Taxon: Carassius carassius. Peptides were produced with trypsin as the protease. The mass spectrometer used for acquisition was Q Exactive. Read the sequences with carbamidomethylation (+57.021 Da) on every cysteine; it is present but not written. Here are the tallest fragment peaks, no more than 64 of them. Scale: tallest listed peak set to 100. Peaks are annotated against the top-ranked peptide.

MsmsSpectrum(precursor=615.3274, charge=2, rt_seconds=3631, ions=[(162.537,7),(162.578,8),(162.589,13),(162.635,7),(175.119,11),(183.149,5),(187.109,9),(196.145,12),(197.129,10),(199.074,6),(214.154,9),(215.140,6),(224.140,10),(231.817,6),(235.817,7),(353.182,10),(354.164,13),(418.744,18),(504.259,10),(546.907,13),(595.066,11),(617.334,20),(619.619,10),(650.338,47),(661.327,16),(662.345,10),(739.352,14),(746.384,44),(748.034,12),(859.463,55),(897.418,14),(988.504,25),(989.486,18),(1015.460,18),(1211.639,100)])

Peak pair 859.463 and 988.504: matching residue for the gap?
Observed 129.041, residue mass 129.043, matched to glutamate (E).

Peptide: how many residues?
Residue count: 10.

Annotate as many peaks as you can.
[(175.119, "y1"), (214.154, "a2"), (224.140, "b2-H2O"), (353.182, "b3-H2O"), (354.164, "b3-NH3"), (504.259, "y4"), (617.334, "y5"), (746.384, "y6"), (859.463, "y7"), (988.504, "y8")]

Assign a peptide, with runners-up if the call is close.
QLELELNNTR
Est. probability: 0.99

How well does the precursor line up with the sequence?
Compared with the calculated m/z (615.3279), the error amounts to -0.7 ppm.

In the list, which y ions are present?
y1, y4, y5, y6, y7 and y8.

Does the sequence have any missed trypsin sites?
Missed sites: 0.